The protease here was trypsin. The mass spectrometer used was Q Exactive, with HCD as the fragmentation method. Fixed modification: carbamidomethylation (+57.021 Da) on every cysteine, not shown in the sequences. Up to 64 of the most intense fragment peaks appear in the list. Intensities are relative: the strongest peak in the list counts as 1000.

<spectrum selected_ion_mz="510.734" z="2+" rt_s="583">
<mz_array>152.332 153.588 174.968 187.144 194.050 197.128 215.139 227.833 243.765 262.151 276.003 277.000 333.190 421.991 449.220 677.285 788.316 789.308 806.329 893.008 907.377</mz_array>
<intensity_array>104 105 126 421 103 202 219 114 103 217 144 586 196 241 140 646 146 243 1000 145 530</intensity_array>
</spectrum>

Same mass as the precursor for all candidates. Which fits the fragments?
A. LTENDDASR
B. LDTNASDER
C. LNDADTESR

A - LTENDDASR.

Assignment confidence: 0.99
Matched peaks: 187.144: a2 | 197.128: b2-H2O | 215.139: b2 | 262.151: y2 | 333.190: y3 | 677.285: y6 | 788.316: y7-H2O | 789.308: y7-NH3 | 806.329: y7 | 907.377: y8